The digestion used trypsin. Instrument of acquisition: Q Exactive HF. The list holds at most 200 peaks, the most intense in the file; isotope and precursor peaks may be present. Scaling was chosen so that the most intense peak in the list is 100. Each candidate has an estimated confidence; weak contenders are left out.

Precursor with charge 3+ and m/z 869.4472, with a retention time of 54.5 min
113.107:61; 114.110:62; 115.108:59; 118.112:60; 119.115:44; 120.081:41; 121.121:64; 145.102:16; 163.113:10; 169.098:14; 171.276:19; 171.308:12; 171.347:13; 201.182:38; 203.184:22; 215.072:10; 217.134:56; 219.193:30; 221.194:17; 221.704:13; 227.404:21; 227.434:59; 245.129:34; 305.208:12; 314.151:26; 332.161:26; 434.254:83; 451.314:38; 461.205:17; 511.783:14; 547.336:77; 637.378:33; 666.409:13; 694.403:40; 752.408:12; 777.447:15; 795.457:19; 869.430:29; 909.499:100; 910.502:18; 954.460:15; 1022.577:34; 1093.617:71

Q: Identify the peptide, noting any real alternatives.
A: (itraq8)-EIFTNLAPFSEVSDDGEK(itraq8)
Confidence: 0.99

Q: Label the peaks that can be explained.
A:
113.107  tag reporter
114.110  tag reporter
115.108  tag reporter
118.112  tag reporter
119.115  tag reporter
121.121  tag reporter
169.098  int. AP
217.134  int. PF-CO
245.129  int. PF
305.208  tag ion
314.151  int. PFS-H2O
332.161  int. PFS
434.254  b1
451.314  y1
547.336  b2
637.378  y3
666.409  a3
694.403  b3
752.408  y4
777.447  b4-H2O
795.457  b4
909.499  b5
910.502  b5 isotope
954.460  y6
1022.577  b6
1093.617  b7